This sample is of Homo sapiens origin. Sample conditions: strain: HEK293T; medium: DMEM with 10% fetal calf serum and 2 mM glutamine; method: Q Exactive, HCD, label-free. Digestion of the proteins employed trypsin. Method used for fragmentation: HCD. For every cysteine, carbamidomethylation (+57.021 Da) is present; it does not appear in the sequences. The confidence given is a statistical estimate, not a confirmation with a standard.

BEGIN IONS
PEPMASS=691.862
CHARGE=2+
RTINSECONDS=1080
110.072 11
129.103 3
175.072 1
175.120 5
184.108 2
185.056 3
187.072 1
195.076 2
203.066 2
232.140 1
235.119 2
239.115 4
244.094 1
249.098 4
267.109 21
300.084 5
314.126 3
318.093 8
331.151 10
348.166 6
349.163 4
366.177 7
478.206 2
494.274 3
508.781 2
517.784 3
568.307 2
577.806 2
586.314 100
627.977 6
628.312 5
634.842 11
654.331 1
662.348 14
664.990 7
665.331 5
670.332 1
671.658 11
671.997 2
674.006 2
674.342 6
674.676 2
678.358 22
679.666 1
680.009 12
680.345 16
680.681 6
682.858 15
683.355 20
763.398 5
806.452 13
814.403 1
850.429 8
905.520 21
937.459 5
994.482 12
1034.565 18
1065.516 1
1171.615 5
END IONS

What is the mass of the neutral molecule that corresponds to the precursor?
From (m/z − 1.00728) × 2 we get 1381.709 Da.

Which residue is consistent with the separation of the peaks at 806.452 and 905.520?
Gap of 99.068 observed, consistent with residue mass 99.068 for valine (V).

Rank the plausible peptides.
NPHEVKPAYATR
ID confidence: confident

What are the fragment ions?
110.072 immonium H; 175.120 y1; 184.108 a2; 195.076 b2-17; 235.119 int(PH); 239.115 int(HE-28); 249.098 int(HE-18); 267.109 int(HE); 331.151 b3-18; 348.166 int(HEV-18); 349.163 b3; 366.177 int(HEV); 478.206 b4; 494.274 int(HEVK); 508.781 y9-18^2; 517.784 y9^2; 577.806 y10-17^2; 586.314 y10^2; 634.842 y11^2; 678.358 y6; 682.858 p-18^2; 683.355 p-17^2; 806.452 y7; 905.520 y8; 1034.565 y9; 1171.615 y10

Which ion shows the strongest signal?
m/z 586.314 corresponds to y10^2, i.e. the last 10 residues (HEVKPAYATR), charge 2+.

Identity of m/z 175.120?
The signal at m/z 175.120 is annotated y1: the last residue (R), charge 1+.